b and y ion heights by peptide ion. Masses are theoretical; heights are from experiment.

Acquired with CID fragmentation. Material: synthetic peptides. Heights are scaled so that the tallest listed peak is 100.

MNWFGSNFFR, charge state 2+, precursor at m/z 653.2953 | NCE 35
246.091	23	b2
322.187	17	y2
364.180	1	y6^2
432.170	32	b3
469.256	11	y3
530.754	25	y8^2
579.238	33	b4
583.299	13	y4
587.775	17	y9^2
636.260	62	b5
670.331	16	y5
727.352	100	y6
837.335	3	b7
874.421	81	y7
984.403	7	b8
1060.500	45	y8
1131.472	11	b9
1174.543	5	y9

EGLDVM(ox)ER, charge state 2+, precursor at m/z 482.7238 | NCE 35
175.119	7	y1
187.071	2	b2
275.636	1	y4^2
300.155	3	b3
304.162	24	y2
333.150	3	y5^2
389.692	15	y6^2
415.182	2	b4
418.203	1	y7^2
451.197	100	y3
514.251	2	b5
550.265	34	y4
661.286	1	b6
665.292	36	y5
778.376	2	y6
790.329	1	b7
835.398	1	y7

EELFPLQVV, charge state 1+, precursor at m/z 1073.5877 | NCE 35
345.213	1	y3
372.177	1	b3
458.297	1	y4
519.245	2	b4
555.350	94	y5
616.298	1	b5
702.419	27	y6
729.382	8	b6
815.503	11	y7
857.440	37	b7
944.545	1	y8
956.509	100	b8

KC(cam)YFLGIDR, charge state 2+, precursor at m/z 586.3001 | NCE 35
175.119	4	y1
287.171	1	y5^2
289.133	6	b2
290.146	3	y2
300.136	1	b4^2
385.189	1	b6^2
403.230	2	y3
441.731	1	b7^2
442.237	1	y7^2
452.196	2	b3
460.251	24	y4
499.244	1	b8^2
522.253	8	y8^2
573.336	17	y5
599.265	2	b4
712.349	7	b5
720.404	28	y6
769.370	1	b6
883.467	59	y7
997.481	14	b8
1043.498	100	y8

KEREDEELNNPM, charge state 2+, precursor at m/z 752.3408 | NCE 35
247.111	52	y2
258.145	1	b2
361.154	10	y3
394.183	1	b6^2
414.246	2	b3
458.704	2	b7^2
475.197	3	y4
515.246	3	b8^2
543.289	5	b4
572.267	20	b9^2
588.281	5	y5
629.289	73	b10^2
658.315	34	b5
677.815	20	b11^2
688.293	3	y11^2
717.324	4	y6
787.358	14	b6
846.366	9	y7
916.401	22	b7
961.393	1	y8
1029.485	27	b8
1090.436	1	y9
1143.528	35	b9
1246.537	5	y10
1257.571	100	b10
1354.623	1	b11
1375.579	5	y11

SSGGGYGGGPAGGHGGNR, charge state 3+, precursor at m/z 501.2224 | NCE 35
145.085	1	y2^2
173.595	1	y3^2
175.071	8	b2
175.119	8	y1
202.106	1	y4^2
232.093	1	b3
289.114	4	b4
289.162	4	y2
299.146	1	y6^2
346.136	5	b5
346.183	5	y3
363.176	1	y8^2
403.205	10	y4
411.702	15	y9^2
440.213	22	y10^2
468.723	34	y11^2
497.234	4	y12^2
509.199	2	b6
540.264	5	y5
550.231	1	b14^2
566.221	2	b7
578.742	33	b15^2
578.766	33	y13^2
597.285	6	y6
607.253	27	b16^2
607.276	27	y14^2
623.242	4	b8
635.787	24	y15^2
654.307	10	y7
664.274	100	b17^2
664.298	100	y16^2
680.263	1	b9
707.814	4	y17^2
725.344	2	y8
777.316	1	b10
822.397	1	y9
848.353	1	b11
879.418	1	y10
905.375	1	b12
936.439	1	y11
962.396	1	b13

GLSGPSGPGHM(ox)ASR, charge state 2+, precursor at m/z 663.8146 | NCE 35
258.145	2	b3
262.151	5	y2
315.166	2	b4
333.188	9	y3
386.182	3	y7^2
412.219	1	b5
414.693	7	y8^2
424.206	1	b10^2
458.209	2	y9^2
480.223	13	y4
497.724	5	b11^2
499.251	4	b6
506.735	41	y10^2
533.243	1	b12^2
535.246	63	y11^2
556.273	6	b7
578.762	100	y12^2
617.282	10	y5
635.304	6	y13^2
674.304	3	y6
710.347	2	b9
771.357	44	y7
828.378	29	y8
847.406	12	b10
915.410	7	y9
994.441	6	b11
1012.463	16	y10
1065.478	5	b12
1069.484	5	y11
1152.510	5	b13
1156.516	4	y12

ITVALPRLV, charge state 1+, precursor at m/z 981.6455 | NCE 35
314.207	1	b3
385.245	20	b4
387.271	2	y3
484.324	41	y4
498.329	7	b5
595.381	1	b6
597.408	13	y5
668.445	15	y6
751.482	100	b7
767.514	10	y7
864.567	37	b8
868.561	3	y8

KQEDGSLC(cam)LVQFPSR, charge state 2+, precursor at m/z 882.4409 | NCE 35
257.161	1	b2
262.151	1	y2
359.204	15	y3
386.203	4	b3
501.230	30	b4
506.272	25	y4
516.245	2	b9^2
558.252	3	b5
560.303	1	y9^2
629.808	2	b11^2
632.329	1	y11^2
634.331	28	y5
645.284	3	b6
689.843	3	y12^2
703.343	1	b12^2
733.399	20	y6
754.364	5	y13^2
758.368	6	b7
795.385	3	b14^2
818.393	30	y14^2
846.483	28	y7
918.399	3	b8
1006.514	26	y8
1031.483	7	b9
1119.598	12	y9
1130.551	11	b10
1206.630	11	y10
1258.610	12	b11
1263.651	100	y11
1378.678	25	y12
1405.678	12	b12
1502.731	1	b13
1507.721	21	y13
1589.763	5	b14
1635.780	5	y14

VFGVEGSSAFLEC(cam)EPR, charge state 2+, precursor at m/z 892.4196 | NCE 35
272.172	15	y2
304.166	10	b3
401.214	11	y3
403.234	11	b4
511.242	1	y8^2
532.277	12	b5
554.758	1	y9^2
561.245	56	y4
589.298	5	b6
598.274	1	y10^2
626.785	1	y11^2
676.330	6	b7
690.288	95	y5
691.306	27	y12^2
740.840	8	y13^2
763.362	5	b8
769.351	20	y14^2
803.372	79	y6
834.399	24	b9
842.885	12	y15^2
950.440	100	y7
981.468	19	b10
1021.477	55	y8
1094.552	27	b11
1108.509	58	y9
1195.541	29	y10
1223.594	18	b12
1252.563	82	y11
1381.605	66	y12
1383.625	12	b13
1480.674	2	y13
1512.667	16	b14
1537.695	9	y14
1609.720	2	b15